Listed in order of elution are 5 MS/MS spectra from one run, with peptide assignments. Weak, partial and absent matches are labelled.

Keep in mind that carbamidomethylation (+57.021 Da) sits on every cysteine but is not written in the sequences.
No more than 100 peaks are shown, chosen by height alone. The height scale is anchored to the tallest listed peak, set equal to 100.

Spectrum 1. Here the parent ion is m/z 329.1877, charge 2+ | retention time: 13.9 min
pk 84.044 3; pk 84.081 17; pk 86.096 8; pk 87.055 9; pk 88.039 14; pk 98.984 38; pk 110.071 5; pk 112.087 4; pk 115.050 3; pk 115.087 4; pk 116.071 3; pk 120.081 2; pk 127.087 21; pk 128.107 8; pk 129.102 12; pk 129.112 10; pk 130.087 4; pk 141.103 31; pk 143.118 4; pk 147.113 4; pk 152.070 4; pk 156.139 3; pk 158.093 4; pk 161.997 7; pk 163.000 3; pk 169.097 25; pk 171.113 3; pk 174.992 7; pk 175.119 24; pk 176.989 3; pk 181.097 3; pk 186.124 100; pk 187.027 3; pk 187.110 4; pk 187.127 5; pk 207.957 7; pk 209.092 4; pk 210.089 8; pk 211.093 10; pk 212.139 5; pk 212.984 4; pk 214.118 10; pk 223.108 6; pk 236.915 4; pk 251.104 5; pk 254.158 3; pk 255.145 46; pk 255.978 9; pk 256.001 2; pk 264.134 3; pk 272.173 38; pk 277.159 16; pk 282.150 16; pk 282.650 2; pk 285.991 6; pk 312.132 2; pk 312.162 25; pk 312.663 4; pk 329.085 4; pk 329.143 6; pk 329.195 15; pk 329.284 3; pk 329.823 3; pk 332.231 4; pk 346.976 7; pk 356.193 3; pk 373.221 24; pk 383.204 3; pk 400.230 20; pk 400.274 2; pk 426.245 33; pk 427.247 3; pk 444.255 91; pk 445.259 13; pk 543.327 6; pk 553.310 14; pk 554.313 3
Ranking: no peptide assigned
Precursor neutral mass: 656.361 Da

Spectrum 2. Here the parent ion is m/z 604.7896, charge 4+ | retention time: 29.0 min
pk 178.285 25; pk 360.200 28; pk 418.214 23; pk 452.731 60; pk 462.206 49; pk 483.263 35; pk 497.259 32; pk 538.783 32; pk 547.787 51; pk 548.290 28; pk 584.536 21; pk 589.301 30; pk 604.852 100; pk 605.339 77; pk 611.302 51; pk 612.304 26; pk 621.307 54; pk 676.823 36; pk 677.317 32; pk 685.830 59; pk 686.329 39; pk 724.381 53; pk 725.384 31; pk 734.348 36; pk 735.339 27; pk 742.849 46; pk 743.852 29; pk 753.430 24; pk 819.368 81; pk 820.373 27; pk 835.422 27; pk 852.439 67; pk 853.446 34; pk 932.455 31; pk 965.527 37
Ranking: {"KK[GG]M[Oxidation]EGDLNEM[Oxidation]EIQLNHANR": "more likely than not", "K[GG]KM[Oxidation]EGDLNEM[Oxidation]EIQLNHANR": "less likely"}
The peaks do not settle the modification site.
Precursor neutral mass: 2415.129 Da
Identified fragments for the leading candidate:
- 360.200: y3 +ANR
- 497.259: y4 +H
- 611.302: y5 +N
- 724.381: y6 +L
- 852.439: y7 +Q
- 965.527: y8 +I
- 483.263: y8++
- 547.787: y9++ +E
- 621.307: y10++ +M[Oxidation]
- 685.830: y11++ +E
- 742.849: y12++ +N
- 819.368: b6
- 932.455: b7 +L
- 835.422: y7-NH3
- 418.214: y7-NH3++
- 538.783: y9-H2O++
- 676.823: y11-H2O++
- 548.290: y9++ iso1
- 612.304: y5 iso1
- 686.329: y11++ iso1
- 725.384: y6 iso1
- 820.373: b6 iso1
- 853.446: y7 iso1

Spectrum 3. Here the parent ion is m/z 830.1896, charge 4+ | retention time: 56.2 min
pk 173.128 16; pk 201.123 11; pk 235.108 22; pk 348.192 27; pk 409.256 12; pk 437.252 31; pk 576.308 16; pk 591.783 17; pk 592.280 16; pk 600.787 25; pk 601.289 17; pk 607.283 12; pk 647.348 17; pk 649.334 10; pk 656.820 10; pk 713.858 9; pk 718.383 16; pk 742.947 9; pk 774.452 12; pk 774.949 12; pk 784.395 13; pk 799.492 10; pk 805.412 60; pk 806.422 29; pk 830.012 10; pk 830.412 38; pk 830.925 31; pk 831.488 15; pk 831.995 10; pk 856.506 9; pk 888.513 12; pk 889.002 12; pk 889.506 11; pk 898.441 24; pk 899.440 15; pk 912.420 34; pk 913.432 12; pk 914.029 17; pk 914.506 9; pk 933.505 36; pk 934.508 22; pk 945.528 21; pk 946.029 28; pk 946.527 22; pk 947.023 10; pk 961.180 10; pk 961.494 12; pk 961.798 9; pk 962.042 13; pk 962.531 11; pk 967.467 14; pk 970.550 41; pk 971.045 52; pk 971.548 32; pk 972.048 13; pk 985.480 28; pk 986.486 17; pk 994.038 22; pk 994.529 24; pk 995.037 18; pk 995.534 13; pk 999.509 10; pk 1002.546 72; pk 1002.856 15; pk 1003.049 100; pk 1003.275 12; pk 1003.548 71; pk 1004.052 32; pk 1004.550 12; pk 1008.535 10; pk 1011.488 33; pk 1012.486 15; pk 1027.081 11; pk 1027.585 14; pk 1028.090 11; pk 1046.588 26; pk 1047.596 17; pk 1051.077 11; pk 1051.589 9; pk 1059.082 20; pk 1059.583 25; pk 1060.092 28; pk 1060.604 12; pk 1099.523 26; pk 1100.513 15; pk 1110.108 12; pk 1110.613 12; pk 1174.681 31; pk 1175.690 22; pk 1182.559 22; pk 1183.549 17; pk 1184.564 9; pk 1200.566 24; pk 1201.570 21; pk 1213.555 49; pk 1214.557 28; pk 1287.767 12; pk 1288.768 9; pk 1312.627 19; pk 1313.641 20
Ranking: no reliable match
Precursor neutral mass: 3316.729 Da
A peptide near this m/z would explain some peaks: SIVHPSYNSNTLNNDIM[Oxidation]LIKLKSAASLNSR, charge 4, m/z 829.94; its peaks: b2 201.123, b4 437.252, y5 576.308, y6 647.348, y7 718.383, b7 784.395, y8 805.412, b8 898.441, y9 933.505, b9 985.480, y10 1046.588, b10 1099.523, b11 1200.566, y12 1287.767, b12 1313.641

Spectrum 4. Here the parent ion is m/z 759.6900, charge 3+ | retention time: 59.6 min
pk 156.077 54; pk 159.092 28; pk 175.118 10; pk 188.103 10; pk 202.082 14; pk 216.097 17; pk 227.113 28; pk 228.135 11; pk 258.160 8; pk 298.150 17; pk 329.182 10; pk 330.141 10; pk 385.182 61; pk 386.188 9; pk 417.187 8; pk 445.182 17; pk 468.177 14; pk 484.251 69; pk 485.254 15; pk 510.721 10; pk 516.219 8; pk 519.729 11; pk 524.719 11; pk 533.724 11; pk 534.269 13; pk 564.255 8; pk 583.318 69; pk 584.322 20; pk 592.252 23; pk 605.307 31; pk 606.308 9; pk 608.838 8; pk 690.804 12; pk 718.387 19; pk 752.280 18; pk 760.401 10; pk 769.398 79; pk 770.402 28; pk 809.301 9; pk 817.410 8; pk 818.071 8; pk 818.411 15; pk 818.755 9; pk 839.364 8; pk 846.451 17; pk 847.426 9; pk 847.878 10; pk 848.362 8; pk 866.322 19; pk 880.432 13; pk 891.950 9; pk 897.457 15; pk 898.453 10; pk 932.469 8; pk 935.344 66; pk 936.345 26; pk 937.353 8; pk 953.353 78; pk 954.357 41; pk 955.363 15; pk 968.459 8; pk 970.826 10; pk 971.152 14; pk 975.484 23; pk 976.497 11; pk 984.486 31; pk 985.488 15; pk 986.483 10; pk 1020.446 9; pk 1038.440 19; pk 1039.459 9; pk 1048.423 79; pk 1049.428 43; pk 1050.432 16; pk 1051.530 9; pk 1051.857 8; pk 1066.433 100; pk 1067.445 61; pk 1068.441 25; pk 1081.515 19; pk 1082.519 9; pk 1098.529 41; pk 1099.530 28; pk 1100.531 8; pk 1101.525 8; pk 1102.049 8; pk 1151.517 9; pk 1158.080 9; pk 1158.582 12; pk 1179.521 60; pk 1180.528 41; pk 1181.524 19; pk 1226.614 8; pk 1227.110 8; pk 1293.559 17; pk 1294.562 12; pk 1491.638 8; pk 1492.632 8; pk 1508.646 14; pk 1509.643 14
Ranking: unidentified
Precursor neutral mass: 2276.048 Da

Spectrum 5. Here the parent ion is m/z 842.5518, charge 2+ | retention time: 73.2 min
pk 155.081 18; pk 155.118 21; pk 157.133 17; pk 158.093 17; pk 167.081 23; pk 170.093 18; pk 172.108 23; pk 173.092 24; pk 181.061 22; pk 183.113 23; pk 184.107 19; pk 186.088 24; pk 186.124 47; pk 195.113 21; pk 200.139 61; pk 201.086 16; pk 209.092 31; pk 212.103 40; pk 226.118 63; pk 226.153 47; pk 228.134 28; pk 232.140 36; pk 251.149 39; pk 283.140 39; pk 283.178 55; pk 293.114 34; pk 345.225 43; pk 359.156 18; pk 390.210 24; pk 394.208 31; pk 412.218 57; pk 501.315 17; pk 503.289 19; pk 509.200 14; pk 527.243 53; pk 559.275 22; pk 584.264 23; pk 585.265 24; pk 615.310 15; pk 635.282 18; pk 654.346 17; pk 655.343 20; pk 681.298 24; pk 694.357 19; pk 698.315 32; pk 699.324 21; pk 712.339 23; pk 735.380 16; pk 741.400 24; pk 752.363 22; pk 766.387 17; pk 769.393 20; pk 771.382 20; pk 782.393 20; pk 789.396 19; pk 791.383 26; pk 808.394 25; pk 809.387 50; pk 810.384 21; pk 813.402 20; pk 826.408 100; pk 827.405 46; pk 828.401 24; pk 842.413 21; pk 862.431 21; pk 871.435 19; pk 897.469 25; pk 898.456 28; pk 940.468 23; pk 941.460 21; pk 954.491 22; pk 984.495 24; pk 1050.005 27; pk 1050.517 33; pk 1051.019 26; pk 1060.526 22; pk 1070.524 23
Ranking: unidentified
Precursor neutral mass: 1683.089 Da

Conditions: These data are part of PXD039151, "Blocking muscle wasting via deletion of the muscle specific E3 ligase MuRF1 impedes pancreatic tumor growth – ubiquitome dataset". Biological source: Mus musculus. The study asks whether the muscle-specific E3 ubiquitin ligase MuRF1 is required for muscle wasting caused by pancreatic cancer. Wild-type and MuRF1 knockout mice received orthotopic KPC pancreatic tumor cells or saline (sham), and tibialis anterior muscles were collected over tumor progression. This dataset covers the ubiquitinome, measured on pooled muscle samples per group. Sample details: material: tibialis anterior muscle (pooled); extract: diGly (K-ε-GG) ubiquitin remnant peptide enrichment. Proteins were proteolysed with trypsin. The spectra come from Orbitrap Fusion Lumos, and fragmentation was by HCD.